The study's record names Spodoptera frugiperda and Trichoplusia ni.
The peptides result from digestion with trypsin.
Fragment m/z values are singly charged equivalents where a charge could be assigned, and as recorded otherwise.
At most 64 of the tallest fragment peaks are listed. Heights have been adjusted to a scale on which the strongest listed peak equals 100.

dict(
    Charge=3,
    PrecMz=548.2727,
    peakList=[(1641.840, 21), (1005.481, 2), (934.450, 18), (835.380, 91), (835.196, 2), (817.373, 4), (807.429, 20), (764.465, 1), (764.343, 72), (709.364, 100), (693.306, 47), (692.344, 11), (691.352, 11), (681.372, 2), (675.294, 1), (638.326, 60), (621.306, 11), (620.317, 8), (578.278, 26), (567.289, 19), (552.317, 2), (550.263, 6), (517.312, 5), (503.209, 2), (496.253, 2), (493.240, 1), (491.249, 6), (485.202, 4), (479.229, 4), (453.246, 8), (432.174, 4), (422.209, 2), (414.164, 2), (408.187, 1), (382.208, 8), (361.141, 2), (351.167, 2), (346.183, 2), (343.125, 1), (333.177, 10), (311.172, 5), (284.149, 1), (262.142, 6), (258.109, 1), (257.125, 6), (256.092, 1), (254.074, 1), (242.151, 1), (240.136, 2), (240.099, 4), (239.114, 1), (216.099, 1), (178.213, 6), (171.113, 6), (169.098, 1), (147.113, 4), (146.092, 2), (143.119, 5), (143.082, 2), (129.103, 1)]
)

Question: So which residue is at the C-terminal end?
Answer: It is lysine (K).

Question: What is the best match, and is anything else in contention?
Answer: QQPAAAAAVAADSSAADK 99%

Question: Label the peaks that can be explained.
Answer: 709.364: b8, 835.380: y9, 764.343: y8, 638.326: b7, 693.306: y7, 578.278: y6, 567.289: b6, 934.450: y10, 621.306: b7-NH3, 691.352: b8-H2O, 692.344: b8-NH3, 333.177: y3, 453.246: int. PAAAAA, 620.317: b7-H2O, 382.208: int. PAAAA, 550.263: b6-NH3, 171.113: int. AV, 491.249: y5, 262.142: y2, 257.125: b2, 311.172: int. PAAA, 143.119: int. AV-CO, 479.229: b5-NH3, 240.099: b2-NH3, 817.373: y9-H2O, 147.113: y1, 143.082: int. AA, 496.253: b5, 1005.481: y11, 681.372: a8, 240.136: int. PAA, 239.114: b2-H2O, 408.187: b4-NH3, 258.109: int. AAD, 129.103: y1-H2O, 169.098: int. PA, 675.294: y7-H2O, 242.151: int. AAV

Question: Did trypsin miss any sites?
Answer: The peptide contains none.

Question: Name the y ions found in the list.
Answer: y1, y2, y3, y5, y6, y7, y8, y9, y10 and y11.

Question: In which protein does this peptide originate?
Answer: Cell division cycle and apoptosis regulator protein 1-like (LOC113500549, A0A7E5W9M1, Trichoplusia ni), residues 508 to 525.

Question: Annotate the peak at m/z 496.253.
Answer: The peak at m/z 496.253 is b5: the first 5 residues (QQPAA), charge 1+.